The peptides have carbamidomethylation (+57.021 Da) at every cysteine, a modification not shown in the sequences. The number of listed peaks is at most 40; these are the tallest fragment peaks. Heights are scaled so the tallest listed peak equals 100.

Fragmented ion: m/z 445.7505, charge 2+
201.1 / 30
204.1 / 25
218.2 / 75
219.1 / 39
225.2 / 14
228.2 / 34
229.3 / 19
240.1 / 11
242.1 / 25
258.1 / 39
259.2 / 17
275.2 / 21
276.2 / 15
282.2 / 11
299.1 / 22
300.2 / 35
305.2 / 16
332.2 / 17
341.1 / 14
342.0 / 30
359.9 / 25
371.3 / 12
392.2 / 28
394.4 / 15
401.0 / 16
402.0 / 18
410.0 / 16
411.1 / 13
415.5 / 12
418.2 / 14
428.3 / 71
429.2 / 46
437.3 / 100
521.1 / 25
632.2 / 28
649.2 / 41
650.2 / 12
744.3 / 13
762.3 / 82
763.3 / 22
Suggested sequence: KLQESTGK, probability 99%
PTMs: none | Elemental formula: C37H67N11O14 | Theoretical neutral mass: 889.4869 Da | Precursor error: -0.5 ppm | Bonds covered: 7 of 7 | Precursor neutral mass: 889.486 Da | Order not fixed by the main ion series: none
Peak labels: y2 (204.1) | b2-NH3 (225.2) | b2 (242.1) | y3 (305.2) | y4 (392.2) | y5 (521.1) | y6-NH3 (632.2) | y6 (649.2) | y6+i (650.2) | b7 (744.3) | y7 (762.3) | y7+i (763.3)

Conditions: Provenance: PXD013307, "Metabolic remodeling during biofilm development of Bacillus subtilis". The analysed material came from Bacillus subtilis subsp. subtilis NCIB 3610 = ATCC 6051 = DSM 10. The sample: strain: NCIB 3610; material: pellicle biofilm cells; time: 28 h. The peptides come from proteins digested with trypsin. Frag. method: HCD. Fragment masses are of low resolution, good to about 0.5 m/z.